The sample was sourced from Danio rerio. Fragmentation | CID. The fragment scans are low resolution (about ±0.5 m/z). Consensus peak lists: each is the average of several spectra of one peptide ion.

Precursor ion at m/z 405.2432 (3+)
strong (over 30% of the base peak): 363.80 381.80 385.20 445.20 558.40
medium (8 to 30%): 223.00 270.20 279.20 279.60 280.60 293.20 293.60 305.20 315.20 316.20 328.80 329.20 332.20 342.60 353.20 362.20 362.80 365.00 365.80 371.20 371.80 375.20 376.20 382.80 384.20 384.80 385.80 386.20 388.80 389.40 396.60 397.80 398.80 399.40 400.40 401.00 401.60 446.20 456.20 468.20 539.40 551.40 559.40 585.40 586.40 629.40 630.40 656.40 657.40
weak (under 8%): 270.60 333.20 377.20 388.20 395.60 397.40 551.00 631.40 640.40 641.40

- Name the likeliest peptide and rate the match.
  {"LKDVEALLNAK": "secure"}

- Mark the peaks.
  293.20 b5²⁺
315.20 y6²⁺ or y3-NH3
328.80 b6²⁺
332.20 y3
385.20 b7²⁺
445.20 y4
446.20 y4 M+1
551.00 y10²⁺
558.40 y5
559.40 y5 M+1
585.40 b5
586.40 b5 M+1
629.40 y6
630.40 y6 M+1
656.40 b6
657.40 b6 M+1

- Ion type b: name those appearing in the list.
  b5, b6 and b7.